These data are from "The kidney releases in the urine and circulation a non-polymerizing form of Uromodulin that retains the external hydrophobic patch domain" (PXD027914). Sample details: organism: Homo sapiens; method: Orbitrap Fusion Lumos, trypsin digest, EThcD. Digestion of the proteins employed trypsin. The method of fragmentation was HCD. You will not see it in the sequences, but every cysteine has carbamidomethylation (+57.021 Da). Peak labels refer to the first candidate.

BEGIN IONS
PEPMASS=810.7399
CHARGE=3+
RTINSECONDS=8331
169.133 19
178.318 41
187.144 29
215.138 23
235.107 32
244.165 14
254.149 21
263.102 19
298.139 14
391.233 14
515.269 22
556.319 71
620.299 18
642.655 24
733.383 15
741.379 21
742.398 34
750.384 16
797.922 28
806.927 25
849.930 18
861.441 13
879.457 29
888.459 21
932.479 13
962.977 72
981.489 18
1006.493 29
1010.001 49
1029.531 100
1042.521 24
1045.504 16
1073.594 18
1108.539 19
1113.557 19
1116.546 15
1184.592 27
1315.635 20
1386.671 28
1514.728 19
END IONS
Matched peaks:
- y(5), 556.319
- y(6), 742.398
- y(7), 879.457
- y(8), 1042.521
- y(9), 1113.557
- y(10), 1184.592
- y(11), 1315.635
- y(12), 1386.671
- y(13), 1514.728
- y(15)²⁺, 849.930
- y(17)²⁺, 962.977
- y(18)²⁺, 1006.493
- y(20)²⁺, 1108.539
- b(2), 215.138
- b(3)-H2O, 254.149
- a(2), 187.144
- a(3), 244.165
- internal FS, 235.107
- internal PEA, 298.139
Peptide matches: {"ITGFSPEALQAMAAYHWPGNIR": "confident"}
Molecular formula: C111H164N30O30S; Precursor mass error: +1.2 ppm; Cleavages seen: 13 of 21; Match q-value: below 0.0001; Order taken from the database: I1-T2, G3-F4, P6-E7, A8-L9, P18-R22
Probably co-isolated: LRLPDFFIHSGDTIYADGPVPAQLTTEGGR, charge 4, m/z 811.67; its peaks: y(6) 620.299, y(7) 733.383, y(8) 861.441, y(9) 932.479, y(10) 1029.531